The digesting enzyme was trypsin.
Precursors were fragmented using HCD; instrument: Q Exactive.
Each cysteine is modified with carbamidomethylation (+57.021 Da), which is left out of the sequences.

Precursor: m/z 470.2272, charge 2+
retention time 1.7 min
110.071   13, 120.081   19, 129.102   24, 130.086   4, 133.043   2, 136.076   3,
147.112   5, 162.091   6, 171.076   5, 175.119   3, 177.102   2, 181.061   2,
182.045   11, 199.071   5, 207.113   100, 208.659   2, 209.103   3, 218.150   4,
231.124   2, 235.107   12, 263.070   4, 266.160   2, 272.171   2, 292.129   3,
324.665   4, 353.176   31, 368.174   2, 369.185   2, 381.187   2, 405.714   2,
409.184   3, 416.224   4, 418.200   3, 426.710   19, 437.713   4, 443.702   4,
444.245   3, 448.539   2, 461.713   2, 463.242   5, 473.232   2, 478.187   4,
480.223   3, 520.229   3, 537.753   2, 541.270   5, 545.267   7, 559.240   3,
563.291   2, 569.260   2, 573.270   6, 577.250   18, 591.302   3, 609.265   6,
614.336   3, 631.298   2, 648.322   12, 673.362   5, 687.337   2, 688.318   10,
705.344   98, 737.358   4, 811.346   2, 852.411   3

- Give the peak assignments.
    147.112 y1 +K
  463.242 y3 +CR
  591.302 y4 +Q
  648.322 y5 +G
  324.665 y5 2+
  705.344 y6 +G
  353.176 y6 2+
  852.411 y7 +F
  426.710 y7 2+
  235.107 b2 +SF
  292.129 b3 +G
  129.102 y1-H2O
  130.086 y1-NH3
  631.298 y5-NH3
  688.318 y6-NH3
  418.200 y7-NH3 2+
  207.113 a2
  461.713 precursor-NH3 2+
  120.081 immonium F
  133.043 immonium C(cam)

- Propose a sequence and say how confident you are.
  SFGGQCRK
Probability correct: 0.99
Could also be: none close

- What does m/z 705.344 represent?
  Assignment for m/z 705.344: y6, i.e. the last 6 residues (GGQCRK), charge 1+.

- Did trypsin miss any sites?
  Total missed: 1 (after R7).

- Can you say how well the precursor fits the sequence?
  Calculation gives m/z 470.2269, hence an error of +0.7 ppm.

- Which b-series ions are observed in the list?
  b2 and b3.